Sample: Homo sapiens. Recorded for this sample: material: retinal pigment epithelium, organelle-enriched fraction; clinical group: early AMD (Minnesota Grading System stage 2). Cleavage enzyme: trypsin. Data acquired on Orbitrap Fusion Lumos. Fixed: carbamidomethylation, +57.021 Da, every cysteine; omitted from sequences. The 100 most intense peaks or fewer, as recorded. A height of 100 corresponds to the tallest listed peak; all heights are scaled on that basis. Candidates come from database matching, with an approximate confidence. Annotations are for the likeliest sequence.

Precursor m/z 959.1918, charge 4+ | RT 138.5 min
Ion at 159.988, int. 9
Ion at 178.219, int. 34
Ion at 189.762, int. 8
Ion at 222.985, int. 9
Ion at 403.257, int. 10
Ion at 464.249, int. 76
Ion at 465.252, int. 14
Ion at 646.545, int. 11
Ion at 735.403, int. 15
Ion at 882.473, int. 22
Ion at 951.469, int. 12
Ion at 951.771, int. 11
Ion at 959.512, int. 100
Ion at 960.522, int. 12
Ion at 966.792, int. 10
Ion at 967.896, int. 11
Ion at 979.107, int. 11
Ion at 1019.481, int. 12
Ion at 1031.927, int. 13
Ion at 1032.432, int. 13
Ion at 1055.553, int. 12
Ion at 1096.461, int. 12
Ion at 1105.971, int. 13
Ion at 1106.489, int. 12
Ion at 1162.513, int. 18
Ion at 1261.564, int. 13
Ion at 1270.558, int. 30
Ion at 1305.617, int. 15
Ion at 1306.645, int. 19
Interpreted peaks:
* 464.25 = y4
* 465.25 = y4 iso1
* 735.40 = y7
* 882.47 = y8
* 1031.93 = b17++
* 1032.43 = b17++ iso1
* 1096.46 = b18-H2O++
* 1261.56 = b21-NH3++
Best match: EELQDSSSFHHQHLEEEFISEVENAFTGLPGYK (confidence 60%) / another sequence or form (confidence 40%)
Neutral mass: 3832.738 Da